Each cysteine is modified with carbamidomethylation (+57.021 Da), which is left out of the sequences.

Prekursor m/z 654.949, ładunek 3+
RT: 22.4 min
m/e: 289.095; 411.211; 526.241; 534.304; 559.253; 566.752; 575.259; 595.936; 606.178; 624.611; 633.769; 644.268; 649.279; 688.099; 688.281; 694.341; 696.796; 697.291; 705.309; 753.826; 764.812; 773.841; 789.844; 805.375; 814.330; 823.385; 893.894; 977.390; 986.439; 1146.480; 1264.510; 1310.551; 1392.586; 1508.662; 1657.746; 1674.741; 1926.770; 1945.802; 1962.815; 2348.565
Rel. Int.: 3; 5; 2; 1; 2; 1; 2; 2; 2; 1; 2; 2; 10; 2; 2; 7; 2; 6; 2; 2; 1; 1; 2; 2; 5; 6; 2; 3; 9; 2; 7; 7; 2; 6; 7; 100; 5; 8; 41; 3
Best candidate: CQPALEDYYECLHHK
Est. probability: 99%
Chemical formula: C85H123N23O27S2
Monoisotopic mass: 1961.8400 Da
Explained intensity: 77%
Protein: NADH dehydrogenase [ubiquinone] iron-sulfur protein 5 (PDIGIT_LOCUS6102, A0A9W4XPW6)
Protein positions: 39-53
Precursor neutral mass: 1961.825 Da
Order not shown by the fragments: C1-Q2, P3-A4, L12-K15
What each peak is:
* 289.095 = b2+
* 534.304 = y4+
* 566.752 = y8-NH3++
* 575.259 = y8++
* 649.279 = parent-NH3+++
* 688.281 = y10-H2O++
* 694.341 = y5+
* 697.291 = y10++
* 753.826 = y11++
* 805.375 = y6-H2O+
* 814.330 = b7+
* 823.385 = y6+
* 977.390 = b8+
* 986.439 = y7+
* 1264.510 = y9+
* 1657.746 = y13-NH3+
* 1674.741 = y13+
* 1962.815 = parent+

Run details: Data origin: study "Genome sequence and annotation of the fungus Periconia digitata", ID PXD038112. The sample is from Periconia digitata. Mycelium ground in liquid nitrogen, sequential Tris/NaCl/urea/guanidine extraction, reduction, alkylation, trypsin digestion, C18 cleanup; nanoUHPLC timsTOF Pro PASEF DDA, Aurora C18 column, 57 min gradient. Sample details: strain: Y3 (CNCM I-4278); material: mycelium. Peptides were produced with trypsin as the protease. Note that the instrument was timsTOF Pro.